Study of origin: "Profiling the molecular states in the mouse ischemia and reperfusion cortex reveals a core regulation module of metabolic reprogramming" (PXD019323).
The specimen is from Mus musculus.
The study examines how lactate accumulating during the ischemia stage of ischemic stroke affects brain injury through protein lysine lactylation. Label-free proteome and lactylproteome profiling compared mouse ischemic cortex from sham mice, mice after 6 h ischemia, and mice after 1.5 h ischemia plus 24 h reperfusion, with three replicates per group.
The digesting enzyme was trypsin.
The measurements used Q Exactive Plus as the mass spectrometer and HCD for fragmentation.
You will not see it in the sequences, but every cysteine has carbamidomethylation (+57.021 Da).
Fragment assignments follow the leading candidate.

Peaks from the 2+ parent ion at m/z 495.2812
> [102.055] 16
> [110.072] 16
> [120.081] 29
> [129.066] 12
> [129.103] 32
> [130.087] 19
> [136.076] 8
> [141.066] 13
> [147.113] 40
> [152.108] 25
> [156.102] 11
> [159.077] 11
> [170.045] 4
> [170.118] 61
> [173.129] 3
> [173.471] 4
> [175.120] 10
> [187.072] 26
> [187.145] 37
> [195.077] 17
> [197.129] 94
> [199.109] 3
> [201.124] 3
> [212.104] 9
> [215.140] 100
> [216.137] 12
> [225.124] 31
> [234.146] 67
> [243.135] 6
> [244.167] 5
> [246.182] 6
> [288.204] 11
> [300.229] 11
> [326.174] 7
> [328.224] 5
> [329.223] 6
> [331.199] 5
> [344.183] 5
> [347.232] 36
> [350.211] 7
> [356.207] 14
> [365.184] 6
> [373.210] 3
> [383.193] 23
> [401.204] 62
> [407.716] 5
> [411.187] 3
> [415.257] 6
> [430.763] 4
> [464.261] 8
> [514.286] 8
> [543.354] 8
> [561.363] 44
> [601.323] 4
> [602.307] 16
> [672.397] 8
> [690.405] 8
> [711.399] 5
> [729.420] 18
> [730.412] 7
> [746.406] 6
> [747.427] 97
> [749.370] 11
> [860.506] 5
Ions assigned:
147.113 → y1 +K
234.146 → y2 +S
347.232 → y3 +L
561.363 → y4 +K(hib)
690.405 → y5 +E
747.427 → y6 +G
860.506 → y7 +L
430.763 → y7++
243.135 → b2 +EL
129.103 → y1-H2O
130.087 → y1-NH3
216.137 → y2-H2O
329.223 → y3-H2O
543.354 → y4-H2O
672.397 → y5-H2O
729.420 → y6-H2O
225.124 → b2-H2O
411.187 → b4-H2O
102.055 → a1
215.140 → a2
159.077 → GE-CO internal
173.129 → LS-CO internal
187.072 → GE internal
201.124 → LS internal
300.229 → K(hib)L-CO internal
326.174 → EK(hib)-H2O internal
328.224 → K(hib)L internal
344.183 → EK(hib) internal
383.193 → GEK(hib)-H2O internal
401.204 → GEK(hib) internal
415.257 → K(hib)LS internal
514.286 → LGEK(hib) internal
Leading candidate: ELGEK(hib)LSK - probable, 90%
Mods: hydroxyisobutyrylation on K5
Calculated mass: 988.5441 Da
Precursor error: +3.8 ppm
Explained intensity: 61%
From protein: Protein disulfide-isomerase A3 (Pdia3, P27773)
Protein positions: 418-425
Species: Mus musculus
Precursor neutral mass: 988.548 Da
Order taken from the database: none